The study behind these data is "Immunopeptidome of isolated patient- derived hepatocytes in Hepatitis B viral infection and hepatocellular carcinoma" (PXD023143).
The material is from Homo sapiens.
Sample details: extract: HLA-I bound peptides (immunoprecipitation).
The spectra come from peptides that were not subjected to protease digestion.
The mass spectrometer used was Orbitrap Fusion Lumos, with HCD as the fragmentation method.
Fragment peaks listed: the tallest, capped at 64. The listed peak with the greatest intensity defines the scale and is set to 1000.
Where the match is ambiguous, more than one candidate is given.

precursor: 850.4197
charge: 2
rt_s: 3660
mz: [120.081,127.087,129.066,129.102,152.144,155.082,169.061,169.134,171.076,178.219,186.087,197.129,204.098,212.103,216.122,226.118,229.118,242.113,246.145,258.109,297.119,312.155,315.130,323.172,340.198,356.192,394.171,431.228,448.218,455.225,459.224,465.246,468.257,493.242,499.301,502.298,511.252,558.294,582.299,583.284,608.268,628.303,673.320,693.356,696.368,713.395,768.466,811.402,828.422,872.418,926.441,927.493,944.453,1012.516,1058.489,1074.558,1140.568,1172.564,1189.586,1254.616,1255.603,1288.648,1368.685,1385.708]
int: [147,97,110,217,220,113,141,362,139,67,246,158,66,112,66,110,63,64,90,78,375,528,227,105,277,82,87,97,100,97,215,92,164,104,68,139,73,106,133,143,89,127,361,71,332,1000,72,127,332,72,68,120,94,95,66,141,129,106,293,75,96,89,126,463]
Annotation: y6 at 713.395 | int. PVD at 312.155 | y12 at 1385.708 | b3-18 at 297.119 | int. PV-28 at 169.134 | int. PVDFVD at 673.320 | y6-17 at 696.368 | y7 at 828.422 | y10 at 1189.586 | int. PNK at 340.198 | int. GQ at 186.087 | b3 at 315.130 | int. PVDF at 459.224 | int. PNKQ at 468.257 | int. PV at 197.129 | immonium F at 120.081 | y9 at 1074.558 | b2-18 at 169.061 | y4 at 502.298 | int. PNKQN at 582.299 | y7-17 at 811.402 | y12-17 at 1368.685 | y8 at 927.493 | int. PN at 212.103 | int. QP at 226.118 | int. PVDFV at 558.294 | y10-17 at 1172.564 | b5-18 at 493.242 | int. DPNK at 455.225 | y2 at 246.145 | b6-18 at 608.268 | y11 at 1288.648 | b4-18 at 394.171 | y3-18 at 356.192 | b5 at 511.252 | b8 at 872.418 | y12(2+) at 693.356 | y2-17 at 229.118
Leading candidate: EGQPVDFVDPNKQNL
Estimated probability: 99%
PTMs: none
Calculated mass: 1698.8213 Da
Precursor error: +2.1 ppm
Cleavages seen: 9 of 14
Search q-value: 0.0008
Protein's organism: Homo sapiens
Measured neutral mass: 1698.825 Da
Stretches of unproven order: E1-Q3, P10-N11, K12-Q13, N14-L15